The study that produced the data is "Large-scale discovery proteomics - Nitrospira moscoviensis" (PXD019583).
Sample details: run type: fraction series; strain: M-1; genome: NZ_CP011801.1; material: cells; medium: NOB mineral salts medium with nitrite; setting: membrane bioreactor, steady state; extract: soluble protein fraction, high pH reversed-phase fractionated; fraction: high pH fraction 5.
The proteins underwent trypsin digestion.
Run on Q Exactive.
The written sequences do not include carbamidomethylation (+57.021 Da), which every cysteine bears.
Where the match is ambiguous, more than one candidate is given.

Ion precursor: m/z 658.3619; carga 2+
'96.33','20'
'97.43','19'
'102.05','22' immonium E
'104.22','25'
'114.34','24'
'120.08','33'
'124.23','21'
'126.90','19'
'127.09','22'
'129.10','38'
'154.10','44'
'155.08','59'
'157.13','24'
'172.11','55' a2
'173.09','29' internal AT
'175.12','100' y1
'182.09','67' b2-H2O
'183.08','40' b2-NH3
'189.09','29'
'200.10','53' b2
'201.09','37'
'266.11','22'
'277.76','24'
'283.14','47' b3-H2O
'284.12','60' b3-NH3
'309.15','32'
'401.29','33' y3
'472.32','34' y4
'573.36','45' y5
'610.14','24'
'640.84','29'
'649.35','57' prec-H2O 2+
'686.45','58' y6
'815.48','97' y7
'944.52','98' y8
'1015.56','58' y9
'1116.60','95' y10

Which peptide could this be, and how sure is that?
QATAEELTALLR
Confidence in the match: very strong
Alternative assignments: n/a